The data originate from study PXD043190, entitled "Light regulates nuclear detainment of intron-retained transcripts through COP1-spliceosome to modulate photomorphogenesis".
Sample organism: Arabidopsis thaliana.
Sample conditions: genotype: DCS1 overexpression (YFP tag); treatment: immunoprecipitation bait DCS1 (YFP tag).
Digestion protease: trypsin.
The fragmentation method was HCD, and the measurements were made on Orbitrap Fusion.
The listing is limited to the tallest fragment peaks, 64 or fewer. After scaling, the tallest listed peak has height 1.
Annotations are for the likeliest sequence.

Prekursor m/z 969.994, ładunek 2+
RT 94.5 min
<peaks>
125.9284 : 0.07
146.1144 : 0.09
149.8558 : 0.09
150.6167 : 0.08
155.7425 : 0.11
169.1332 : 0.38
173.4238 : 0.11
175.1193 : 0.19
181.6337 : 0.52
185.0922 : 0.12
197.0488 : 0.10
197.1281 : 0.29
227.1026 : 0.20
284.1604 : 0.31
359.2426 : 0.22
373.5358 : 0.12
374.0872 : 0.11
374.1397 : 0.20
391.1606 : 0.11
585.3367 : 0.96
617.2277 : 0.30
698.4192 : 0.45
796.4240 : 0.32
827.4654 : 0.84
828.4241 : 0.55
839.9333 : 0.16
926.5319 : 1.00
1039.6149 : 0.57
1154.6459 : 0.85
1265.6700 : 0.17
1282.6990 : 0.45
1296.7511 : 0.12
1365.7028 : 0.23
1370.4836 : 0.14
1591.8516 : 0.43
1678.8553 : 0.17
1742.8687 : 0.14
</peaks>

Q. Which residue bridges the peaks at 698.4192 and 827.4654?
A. The gap is 129.0462, which matches glutamate (E), residue mass 129.0426.

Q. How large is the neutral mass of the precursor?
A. Applying (m/z − 1.00728) × 2 yields 1937.973 Da.

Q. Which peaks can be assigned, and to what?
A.
- a2, 169.1332
- y1, 175.1193
- internal SP, 185.0922
- b2, 197.1281
- internal PE, 227.1026
- b3, 284.1604
- y3, 359.2426
- internal PEM(+15.99), 374.1397
- y5, 585.3367
- internal PEM(+15.99)QD, 617.2277
- y6, 698.4192
- y14-CH4SO(2+), 796.4240
- y7, 827.4654
- y14(2+), 828.4241
- y8, 926.5319
- y9, 1039.6149
- y10, 1154.6459
- y11-NH3, 1265.6700
- y11, 1282.6990
- y15, 1742.8687

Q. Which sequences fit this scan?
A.
  PVSPEM(+15.99)QDIVELPEIAR	98%

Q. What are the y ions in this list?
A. y1, y3, y5, y6, y7, y8, y9, y10, y11, y14 and y15.